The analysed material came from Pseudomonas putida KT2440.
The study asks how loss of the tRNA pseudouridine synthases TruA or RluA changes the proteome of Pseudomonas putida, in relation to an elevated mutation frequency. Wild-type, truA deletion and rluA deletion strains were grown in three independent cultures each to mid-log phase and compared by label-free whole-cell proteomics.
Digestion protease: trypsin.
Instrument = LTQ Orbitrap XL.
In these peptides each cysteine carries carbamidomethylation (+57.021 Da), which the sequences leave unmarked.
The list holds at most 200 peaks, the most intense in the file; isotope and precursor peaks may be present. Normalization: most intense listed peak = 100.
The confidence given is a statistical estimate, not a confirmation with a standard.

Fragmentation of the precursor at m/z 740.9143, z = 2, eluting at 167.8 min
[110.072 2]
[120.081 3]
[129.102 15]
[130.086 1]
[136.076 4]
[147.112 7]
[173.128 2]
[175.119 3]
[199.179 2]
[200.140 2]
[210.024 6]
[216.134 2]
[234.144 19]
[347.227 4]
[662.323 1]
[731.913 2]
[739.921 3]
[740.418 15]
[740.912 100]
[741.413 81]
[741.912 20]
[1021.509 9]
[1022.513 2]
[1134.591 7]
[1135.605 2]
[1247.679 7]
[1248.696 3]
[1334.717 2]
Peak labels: y1 = 147.112, y2 = 234.144, y3 = 347.227, b9 = 1021.509, b10 = 1134.591, b11 = 1247.679, b12 = 1334.717, y1-H2O = 129.102, y1-NH3 = 130.086, y2-H2O = 216.134, precursor²⁺ = 740.912, immonium Y = 136.076, precursor²⁺ 13C = 741.413, precursor²⁺ 13C2 = 741.912, b9 13C = 1022.513
Peptide: YRVLATMGELLSK
Posterior probability: 90%
Competing matches: n/a
Chemical formula: C66H113N17O19S | Calculated monoisotopic mass: 1479.8119 Da | Mass error: +1.4 ppm | Backbone bonds with an ion: 4 of 12 | Source protein: Agglutination protein (tolC, Q88EE6) | Precursor neutral mass: 1479.814 Da | Residues the ladder does not order: Y1-E9